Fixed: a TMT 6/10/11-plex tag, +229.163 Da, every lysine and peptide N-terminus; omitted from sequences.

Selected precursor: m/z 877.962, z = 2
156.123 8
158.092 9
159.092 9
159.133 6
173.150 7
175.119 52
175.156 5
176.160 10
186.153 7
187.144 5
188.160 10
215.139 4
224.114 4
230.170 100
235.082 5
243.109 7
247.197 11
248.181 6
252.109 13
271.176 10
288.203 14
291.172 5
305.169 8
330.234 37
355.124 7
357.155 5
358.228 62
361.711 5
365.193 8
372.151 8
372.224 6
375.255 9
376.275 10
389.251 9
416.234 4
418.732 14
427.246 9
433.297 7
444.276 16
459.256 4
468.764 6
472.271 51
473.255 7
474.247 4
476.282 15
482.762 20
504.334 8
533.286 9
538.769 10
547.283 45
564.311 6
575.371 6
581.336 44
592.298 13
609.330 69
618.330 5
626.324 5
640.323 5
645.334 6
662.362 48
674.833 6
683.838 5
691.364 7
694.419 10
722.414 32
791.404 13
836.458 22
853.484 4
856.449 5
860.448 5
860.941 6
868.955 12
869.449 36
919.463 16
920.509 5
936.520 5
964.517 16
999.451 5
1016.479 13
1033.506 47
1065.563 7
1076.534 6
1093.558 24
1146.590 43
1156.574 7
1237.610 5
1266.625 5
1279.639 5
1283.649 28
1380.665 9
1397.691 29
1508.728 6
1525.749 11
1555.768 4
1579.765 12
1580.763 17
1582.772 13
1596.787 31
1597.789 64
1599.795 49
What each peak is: 158.092: y1-17, 159.092: immonium W, 175.119: y1, 187.144: int. TL-28, 215.139: int. TL, 224.114: int. NH-28, 230.170: tag ion, 243.109: int. NQ, 252.109: int. NH, 271.176: y2-17, 288.203: y2, 330.234: a1, 358.228: b1, 365.193: int. NHL, 372.151: int. NQE, 372.224: y3-17, 389.251: y3, 444.276: a2, 459.256: y4-17, 472.271: b2, 474.247: b6-17(2+), 476.282: y4, 482.762: b6(2+), 538.769: b7-17(2+), 547.283: b7(2+), 581.336: a3, 592.298: b3-17, 609.330: b3, 640.323: b8(2+), 645.334: y5-17, 662.362: y5, 674.833: b9-18(2+), 683.838: b9(2+), 694.419: a4, 722.414: b4, 791.404: y6, 836.458: b5, 868.955: parent-18(2+), 869.449: parent-17(2+), 919.463: y7, 936.520: a6, 964.517: b6, 1016.479: y8-17, 1033.506: y8, 1065.563: a7, 1076.534: b7-17, 1093.558: b7, 1146.590: y9, 1266.625: y10-17, 1279.639: b8, 1283.649: y10, 1380.665: y11-17, 1397.691: y11
Interpretation: QNHLNQEWSTLR [confident]
Monoisotopic mass: 1753.9063 Da
Backbone bonds with an ion: 11 of 11
Protein match: Spectrin beta chain (beta-Spec, Q00963)
Residues: 927-938
Neutral mass: 1753.909 Da
Residues the ladder does not order: none

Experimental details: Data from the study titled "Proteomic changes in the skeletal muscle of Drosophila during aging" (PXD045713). Taxon: Drosophila melanogaster. Digestion: trypsin. MS instrument: Orbitrap Fusion | fragmentation: HCD.